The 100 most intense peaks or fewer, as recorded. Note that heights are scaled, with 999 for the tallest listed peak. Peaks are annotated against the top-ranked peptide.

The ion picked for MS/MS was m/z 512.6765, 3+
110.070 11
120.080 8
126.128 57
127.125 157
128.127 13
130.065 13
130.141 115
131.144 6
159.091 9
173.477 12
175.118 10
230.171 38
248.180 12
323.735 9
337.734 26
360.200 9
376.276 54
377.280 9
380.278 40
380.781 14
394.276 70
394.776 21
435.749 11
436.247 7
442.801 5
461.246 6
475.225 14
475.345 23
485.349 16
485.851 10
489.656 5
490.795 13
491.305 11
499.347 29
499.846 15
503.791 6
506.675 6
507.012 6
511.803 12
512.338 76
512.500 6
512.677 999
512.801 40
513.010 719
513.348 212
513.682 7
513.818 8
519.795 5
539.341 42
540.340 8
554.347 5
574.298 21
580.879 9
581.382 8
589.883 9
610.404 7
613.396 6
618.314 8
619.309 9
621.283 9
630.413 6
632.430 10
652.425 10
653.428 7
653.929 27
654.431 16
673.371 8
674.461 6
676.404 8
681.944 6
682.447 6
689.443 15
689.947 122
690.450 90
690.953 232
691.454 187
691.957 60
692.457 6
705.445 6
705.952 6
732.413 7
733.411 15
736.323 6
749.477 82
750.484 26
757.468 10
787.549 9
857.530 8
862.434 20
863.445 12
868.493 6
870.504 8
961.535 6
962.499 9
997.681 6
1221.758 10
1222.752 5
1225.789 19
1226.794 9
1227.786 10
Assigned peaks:
ion	m/z
y1	376.28
y2	539.34
y3	652.43
y4	749.48
y6^2	610.40
b2	674.46
b2^2	337.73
b3	787.55
b3^2	394.28
b4^2	442.80
b5	997.68
b5^2	499.35
b6^2	580.88
precursor-H2O^3	506.68
precursor^3	512.68
intact tag	230.17
tag reporter	126.13
tag reporter	127.13
tag reporter	128.13
tag reporter	130.14
tag reporter	131.14
y1 isotope	377.28
b3^2 isotope	394.78
b5^2 isotope	499.85
precursor-H2O^3 isotope	507.01
precursor^3 isotope	513.01
precursor^3 2nd isotope	513.35
precursor^3 3rd isotope	513.68
y2 isotope	540.34
b6^2 isotope	581.38
y3 isotope	653.43
y4 isotope	750.48
Likeliest peptide: [TMT6plex]-SK[TMT6plex]LPIYK[TMT6plex] - almost certain
Precursor mass error: +1.4 ppm
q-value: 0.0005
From protein: Intraflagellar transport protein 81 (IFT81, Q68RJ5)
Species: Chlamydomonas reinhardtii
Neutral mass: 1535.008 Da
Order taken from the database: none

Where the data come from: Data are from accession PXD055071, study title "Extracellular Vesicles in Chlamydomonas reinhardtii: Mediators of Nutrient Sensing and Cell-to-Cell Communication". Source species: Chlamydomonas reinhardtii. Sample conditions: material: extracellular vesicles from culture medium. Digest: trypsin. Measured on Orbitrap Fusion (HCD).